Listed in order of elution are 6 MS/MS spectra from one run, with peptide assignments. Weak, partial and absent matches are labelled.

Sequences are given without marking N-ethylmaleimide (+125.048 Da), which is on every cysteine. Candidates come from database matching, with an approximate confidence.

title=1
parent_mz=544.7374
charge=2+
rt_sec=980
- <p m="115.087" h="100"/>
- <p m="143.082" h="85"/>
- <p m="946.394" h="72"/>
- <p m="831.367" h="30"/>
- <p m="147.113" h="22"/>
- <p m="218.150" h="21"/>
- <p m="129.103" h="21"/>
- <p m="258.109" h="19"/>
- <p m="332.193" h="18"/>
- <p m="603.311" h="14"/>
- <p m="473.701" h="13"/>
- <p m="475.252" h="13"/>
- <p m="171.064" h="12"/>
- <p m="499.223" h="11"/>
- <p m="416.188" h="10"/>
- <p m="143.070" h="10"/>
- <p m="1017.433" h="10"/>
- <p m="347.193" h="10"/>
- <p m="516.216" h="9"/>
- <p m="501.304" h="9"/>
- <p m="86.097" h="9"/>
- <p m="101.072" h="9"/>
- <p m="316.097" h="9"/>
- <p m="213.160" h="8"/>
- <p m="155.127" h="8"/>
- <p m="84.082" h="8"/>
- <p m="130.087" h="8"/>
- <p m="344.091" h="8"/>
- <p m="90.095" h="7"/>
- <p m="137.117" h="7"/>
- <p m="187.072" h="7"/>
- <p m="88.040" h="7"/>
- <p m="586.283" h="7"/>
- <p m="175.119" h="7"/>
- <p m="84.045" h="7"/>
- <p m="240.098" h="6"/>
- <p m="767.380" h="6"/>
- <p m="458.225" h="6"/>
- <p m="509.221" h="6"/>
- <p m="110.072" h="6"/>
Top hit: AADCQQEAK (confident, 99%)
Modified residues: only the fixed ones | Intensity explained: 80% | Bond coverage: 8 of 8 | Precursor neutral mass: 1087.460 Da
Fragment assignments:
- 84.045: imm E-H2O
- 84.082: imm K-NH3
- 88.040: imm D
- 101.072: imm Q
- 115.087: a2
- 129.103: y1-H2O
- 130.087: y1-NH3
- 143.082: b2
- 147.113: y1
- 187.072: int(AD)
- 218.150: y2
- 240.098: b3-H2O
- 258.109: b3
- 316.097: int(DC-CO)
- 344.091: int(DC)
- 347.193: y3
- 416.188: y6²⁺
- 458.225: y4-NH3
- 473.701: y7²⁺
- 475.252: y4
- 509.221: y8²⁺
- 586.283: y5-NH3
- 603.311: y5
- 831.367: y6
- 946.394: y7
- 1017.433: y8

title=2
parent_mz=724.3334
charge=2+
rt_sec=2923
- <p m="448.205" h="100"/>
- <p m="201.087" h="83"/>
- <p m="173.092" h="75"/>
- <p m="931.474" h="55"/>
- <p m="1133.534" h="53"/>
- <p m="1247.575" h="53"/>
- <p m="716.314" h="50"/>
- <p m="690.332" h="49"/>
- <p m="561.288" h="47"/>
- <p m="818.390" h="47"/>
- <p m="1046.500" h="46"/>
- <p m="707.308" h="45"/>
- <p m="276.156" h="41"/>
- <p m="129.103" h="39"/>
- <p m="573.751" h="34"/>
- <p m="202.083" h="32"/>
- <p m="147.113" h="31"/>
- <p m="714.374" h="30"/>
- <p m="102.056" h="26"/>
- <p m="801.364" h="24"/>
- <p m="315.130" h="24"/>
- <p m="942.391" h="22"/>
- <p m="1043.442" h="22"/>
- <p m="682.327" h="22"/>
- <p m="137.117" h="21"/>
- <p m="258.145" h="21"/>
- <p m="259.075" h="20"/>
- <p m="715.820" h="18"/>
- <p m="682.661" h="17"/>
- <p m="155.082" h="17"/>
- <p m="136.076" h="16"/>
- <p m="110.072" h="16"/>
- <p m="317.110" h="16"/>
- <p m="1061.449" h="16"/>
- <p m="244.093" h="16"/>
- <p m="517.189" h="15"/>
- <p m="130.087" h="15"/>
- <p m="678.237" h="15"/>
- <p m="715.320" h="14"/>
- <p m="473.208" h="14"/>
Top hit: AENSDLQEIGDEK (confident, 99%)
Modified residues: none | Intensity explained: 71% | Bond coverage: 10 of 12 | Precursor neutral mass: 1446.652 Da
Fragment assignments:
- 102.056: imm E
- 129.103: y1-H2O
- 130.087: y1-NH3
- 147.113: y1
- 173.092: a2
- 201.087: b2
- 202.083: int(NS)
- 244.093: int(EN)
- 258.145: y2-H2O
- 276.156: y2
- 315.130: b3
- 317.110: int(NSD)
- 448.205: y4
- 517.189: b5
- 561.288: y5
- 690.332: y6
- 715.320: prec-H2O²⁺
- 715.820: prec-NH3²⁺
- 801.364: y7-NH3
- 818.390: y7
- 931.474: y8
- 1046.500: y9
- 1133.534: y10
- 1247.575: y11

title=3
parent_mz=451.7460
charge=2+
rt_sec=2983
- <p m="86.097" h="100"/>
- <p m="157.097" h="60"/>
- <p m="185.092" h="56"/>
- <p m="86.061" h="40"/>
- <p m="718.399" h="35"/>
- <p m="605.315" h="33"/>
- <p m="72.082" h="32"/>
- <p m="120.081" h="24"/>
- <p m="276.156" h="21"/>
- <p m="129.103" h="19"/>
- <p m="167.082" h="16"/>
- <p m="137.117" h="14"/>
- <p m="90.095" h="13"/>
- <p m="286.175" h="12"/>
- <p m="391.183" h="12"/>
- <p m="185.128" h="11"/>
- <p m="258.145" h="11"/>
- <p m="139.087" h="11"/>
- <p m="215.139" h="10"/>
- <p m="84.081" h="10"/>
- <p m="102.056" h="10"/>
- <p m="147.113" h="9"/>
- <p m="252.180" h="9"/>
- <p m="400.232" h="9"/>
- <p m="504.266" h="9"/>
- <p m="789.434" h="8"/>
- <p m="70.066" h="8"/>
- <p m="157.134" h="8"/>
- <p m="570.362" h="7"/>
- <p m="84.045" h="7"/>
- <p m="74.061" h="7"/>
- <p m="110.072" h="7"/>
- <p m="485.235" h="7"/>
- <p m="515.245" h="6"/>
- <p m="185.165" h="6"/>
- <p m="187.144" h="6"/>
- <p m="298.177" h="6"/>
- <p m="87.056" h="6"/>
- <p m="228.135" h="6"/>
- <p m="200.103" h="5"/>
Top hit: SPLTLEDK (likely, 80%) or SPLTLDEK (unlikely, 20%)
The peaks leave doubt about the order of one residue pair.
Precursor neutral mass: 901.477 Da
Fragment assignments, assuming the first:
- 70.066: imm P
- 74.061: imm T
- 84.045: imm E-H2O
- 84.081: imm K-NH3
- 86.097: imm L/I
- 102.056: imm E
- 129.103: y1-H2O
- 147.113: y1
- 157.097: a2
- 167.082: b2-H2O
- 185.092: b2
- 187.144: int(LT-CO)
- 215.139: int(LT)
- 298.177: b3
- 391.183: y3
- 504.266: y4
- 605.315: y5
- 718.399: y6

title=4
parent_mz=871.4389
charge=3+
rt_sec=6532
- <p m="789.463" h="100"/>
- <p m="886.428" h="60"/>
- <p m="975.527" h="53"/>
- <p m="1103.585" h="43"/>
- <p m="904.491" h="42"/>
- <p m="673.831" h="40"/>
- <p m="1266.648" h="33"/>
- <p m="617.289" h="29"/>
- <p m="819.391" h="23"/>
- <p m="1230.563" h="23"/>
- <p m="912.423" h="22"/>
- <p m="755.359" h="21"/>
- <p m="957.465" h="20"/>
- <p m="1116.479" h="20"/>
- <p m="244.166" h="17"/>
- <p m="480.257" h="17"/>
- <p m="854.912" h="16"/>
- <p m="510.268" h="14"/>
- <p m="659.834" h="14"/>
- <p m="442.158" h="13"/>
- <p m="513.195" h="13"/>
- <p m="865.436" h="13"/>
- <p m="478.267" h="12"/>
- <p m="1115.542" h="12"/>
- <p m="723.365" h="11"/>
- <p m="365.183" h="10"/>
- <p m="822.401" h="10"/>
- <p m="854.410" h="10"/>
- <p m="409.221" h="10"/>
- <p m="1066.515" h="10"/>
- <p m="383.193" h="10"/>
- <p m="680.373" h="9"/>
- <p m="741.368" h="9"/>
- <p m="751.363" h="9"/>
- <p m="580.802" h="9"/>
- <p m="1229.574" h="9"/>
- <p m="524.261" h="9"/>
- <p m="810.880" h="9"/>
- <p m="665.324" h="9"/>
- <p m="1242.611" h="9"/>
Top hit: KTASYM(+15.99)HGNLNLYQADPLVAFSR (probable, 90%)
Modified residues: oxidation on M6 | Intensity explained: 58% | Bond coverage: 9 of 22 | Precursor neutral mass: 2611.295 Da
Fragment assignments:
- 409.221: y3
- 480.257: y4
- 617.289: b11²⁺
- 673.831: b12²⁺
- 755.359: b13²⁺
- 789.463: y7
- 810.880: b14-NH3²⁺
- 819.391: b14²⁺
- 854.912: b15²⁺
- 865.436: prec-H2O³⁺
- 904.491: y8
- 912.423: b16²⁺
- 975.527: y9
- 1103.585: y10
- 1242.611: y22²⁺
- 1266.648: y11

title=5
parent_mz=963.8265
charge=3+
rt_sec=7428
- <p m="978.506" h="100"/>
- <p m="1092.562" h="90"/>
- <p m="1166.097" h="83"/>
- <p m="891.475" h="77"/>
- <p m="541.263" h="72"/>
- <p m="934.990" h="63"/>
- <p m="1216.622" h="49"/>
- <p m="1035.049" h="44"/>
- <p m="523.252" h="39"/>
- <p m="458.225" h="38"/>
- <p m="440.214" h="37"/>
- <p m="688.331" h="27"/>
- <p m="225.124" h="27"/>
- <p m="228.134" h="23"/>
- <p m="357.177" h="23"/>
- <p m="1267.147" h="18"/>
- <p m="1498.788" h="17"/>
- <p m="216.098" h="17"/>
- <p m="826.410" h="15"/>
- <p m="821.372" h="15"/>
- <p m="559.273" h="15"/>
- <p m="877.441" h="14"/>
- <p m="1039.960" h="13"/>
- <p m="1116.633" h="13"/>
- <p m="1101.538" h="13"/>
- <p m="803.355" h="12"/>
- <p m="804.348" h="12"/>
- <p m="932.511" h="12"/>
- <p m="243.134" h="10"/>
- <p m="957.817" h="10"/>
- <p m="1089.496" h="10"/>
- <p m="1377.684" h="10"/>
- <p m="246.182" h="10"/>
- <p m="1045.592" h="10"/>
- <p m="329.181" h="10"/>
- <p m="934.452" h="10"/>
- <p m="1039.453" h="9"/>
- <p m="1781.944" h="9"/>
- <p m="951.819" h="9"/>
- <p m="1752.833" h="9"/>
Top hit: (+42.01)-SINTTFDLSSPSVTSGHALTEQTQVVK (confident, 99%)
Modified residues: acetylation on the N-terminus | Intensity explained: 87% | Bond coverage: 14 of 26 | Precursor neutral mass: 2888.458 Da
Fragment assignments:
- 216.098: int(NT)
- 225.124: b2-H2O
- 228.134: int(IN)
- 243.134: b2
- 246.182: y2
- 329.181: a3
- 357.177: b3
- 440.214: b4-H2O
- 458.225: b4
- 541.263: b5-H2O
- 559.273: b5
- 688.331: b6-H2O
- 803.355: b7-H2O
- 804.348: b7-NH3
- 821.372: b7
- 891.475: y17²⁺
- 932.511: y8
- 934.452: b8
- 934.990: y18²⁺
- 957.817: prec-H2O³⁺
- 978.506: y19²⁺
- 1035.049: y20²⁺
- 1045.592: y9
- 1092.562: y21²⁺
- 1116.633: y10
- 1166.097: y22²⁺
- 1216.622: y23²⁺
- 1267.147: y24²⁺
- 1498.788: y14
- 1781.944: y17

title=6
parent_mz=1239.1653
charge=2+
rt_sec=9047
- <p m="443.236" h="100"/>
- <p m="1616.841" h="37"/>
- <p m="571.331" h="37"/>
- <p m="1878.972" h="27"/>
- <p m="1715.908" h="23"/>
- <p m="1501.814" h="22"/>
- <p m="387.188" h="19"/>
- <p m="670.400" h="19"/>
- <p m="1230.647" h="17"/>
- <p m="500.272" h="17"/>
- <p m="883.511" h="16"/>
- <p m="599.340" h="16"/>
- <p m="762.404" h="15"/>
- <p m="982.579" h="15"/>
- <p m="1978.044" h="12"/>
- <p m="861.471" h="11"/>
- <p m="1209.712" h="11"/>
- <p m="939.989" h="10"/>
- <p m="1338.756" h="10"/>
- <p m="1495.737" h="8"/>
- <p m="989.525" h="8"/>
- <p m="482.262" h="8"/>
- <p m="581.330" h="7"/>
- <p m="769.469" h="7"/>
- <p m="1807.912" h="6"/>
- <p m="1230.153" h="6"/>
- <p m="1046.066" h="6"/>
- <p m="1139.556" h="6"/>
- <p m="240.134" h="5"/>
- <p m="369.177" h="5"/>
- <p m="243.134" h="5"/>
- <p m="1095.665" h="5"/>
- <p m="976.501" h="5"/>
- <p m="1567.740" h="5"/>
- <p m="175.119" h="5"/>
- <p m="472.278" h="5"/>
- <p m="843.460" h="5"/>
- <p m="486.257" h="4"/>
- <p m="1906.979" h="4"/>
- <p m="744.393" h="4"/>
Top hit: GSLEIVYVDYENIVNVVKPGNR (confident, 99%)
Modified residues: none | Intensity explained: 98% | Bond coverage: 16 of 21 | Precursor neutral mass: 2476.316 Da
Fragment assignments:
- 175.119: y1
- 240.134: b3-H2O
- 243.134: int(LE)
- 369.177: b4-H2O
- 387.188: b4
- 443.236: y4
- 472.278: a5
- 482.262: b5-H2O
- 500.272: b5
- 571.331: y5
- 581.330: b6-H2O
- 599.340: b6
- 670.400: y6
- 744.393: b7-H2O
- 762.404: b7
- 769.469: y7
- 843.460: b8-H2O
- 861.471: b8
- 883.511: y8
- 939.989: y16²⁺
- 976.501: b9
- 982.579: y9
- 989.525: y17²⁺
- 1046.066: y18²⁺
- 1095.665: y10
- 1139.556: b10
- 1209.712: y11
- 1230.153: prec-H2O²⁺
- 1230.647: prec-NH3²⁺
- 1338.756: y12
- 1495.737: b13
- 1501.814: y13
- 1616.841: y14
- 1715.908: y15
- 1807.912: b16
- 1878.972: y16
- 1906.979: b17
- 1978.044: y17

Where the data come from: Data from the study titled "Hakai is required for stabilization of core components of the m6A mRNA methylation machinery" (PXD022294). The sample derives from Drosophila melanogaster. The study asks how the E3 ubiquitin ligase Hakai contributes to the m6A mRNA methyltransferase complex in Drosophila S2R+ cells. Proteome analyses compared Hakai-depleted cells with lacZ dsRNA control cells using SILAC forward and reverse label swaps, and label-free proteomes were acquired for control knockdowns. Recorded for this sample: strain: S2R+; material: cells; silac mix: Hakai knockdown (heavy) vs lacZ control knockdown (light), forward. For digestion, trypsin was used. The mass spectrometer used was Q Exactive Plus, with HCD as the fragmentation method.